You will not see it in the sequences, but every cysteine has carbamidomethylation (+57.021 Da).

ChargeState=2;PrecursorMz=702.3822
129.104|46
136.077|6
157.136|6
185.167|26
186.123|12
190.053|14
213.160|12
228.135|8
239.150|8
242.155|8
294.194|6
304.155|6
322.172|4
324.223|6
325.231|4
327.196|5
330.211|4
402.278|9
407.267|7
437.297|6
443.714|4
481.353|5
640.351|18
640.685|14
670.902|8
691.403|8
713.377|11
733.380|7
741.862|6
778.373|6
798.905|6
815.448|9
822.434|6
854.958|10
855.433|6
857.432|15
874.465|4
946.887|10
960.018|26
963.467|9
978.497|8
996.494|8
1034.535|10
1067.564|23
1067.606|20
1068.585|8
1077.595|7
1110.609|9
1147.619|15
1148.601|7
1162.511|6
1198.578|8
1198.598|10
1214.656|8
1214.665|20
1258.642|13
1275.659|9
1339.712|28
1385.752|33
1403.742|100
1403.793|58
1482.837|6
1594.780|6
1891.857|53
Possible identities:
#1 KQLVEDHFLFK (90%)
Modified residues: none
Chemical formula: C67H102N16O17
Calculated mass: 1402.7609 Da
Matched intensity: 16%
Order not fixed by the main ion series: V4-D6, H7-F8, F10-K11
Identified fragments:
129.104|46 y1-H2O
136.077|6 unassigned
157.136|6 unassigned
185.167|26 unassigned
186.123|12 unassigned
190.053|14 unassigned
213.160|12 unassigned
228.135|8 unassigned
239.150|8 b2-H2O
242.155|8 unassigned
294.194|6 unassigned
304.155|6 unassigned
322.172|4 unassigned
324.223|6 unassigned
325.231|4 unassigned
327.196|5 unassigned
330.211|4 unassigned
402.278|9 unassigned
407.267|7 y3
437.297|6 unassigned
443.714|4 unassigned
481.353|5 unassigned
640.351|18 unassigned
640.685|14 unassigned
670.902|8 unassigned
691.403|8 y5
713.377|11 b6
733.380|7 unassigned
741.862|6 unassigned
778.373|6 unassigned
798.905|6 unassigned
815.448|9 unassigned
822.434|6 unassigned
854.958|10 unassigned
855.433|6 unassigned
857.432|15 unassigned
874.465|4 unassigned
946.887|10 unassigned
960.018|26 unassigned
963.467|9 unassigned
978.497|8 unassigned
996.494|8 unassigned
1034.535|10 y8
1067.564|23 unassigned
1067.606|20 unassigned
1068.585|8 unassigned
1077.595|7 unassigned
1110.609|9 b9
1147.619|15 y9
1148.601|7 unassigned
1162.511|6 unassigned
1198.578|8 unassigned
1198.598|10 unassigned
1214.656|8 unassigned
1214.665|20 unassigned
1258.642|13 y10-NH3
1275.659|9 y10
1339.712|28 unassigned
1385.752|33 unassigned
1403.742|100 unassigned
1403.793|58 unassigned
1482.837|6 unassigned
1594.780|6 unassigned
1891.857|53 unassigned

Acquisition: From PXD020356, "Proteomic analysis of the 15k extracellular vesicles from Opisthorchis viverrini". Species: Opisthorchis viverrini. The sample: material: extracellular vesicles pelleting at 15,000 g (microvesicles); extract: EV cargo (luminal) proteins. Proteins were proteolysed with trypsin. Note that the instrument was TripleTOF 6600.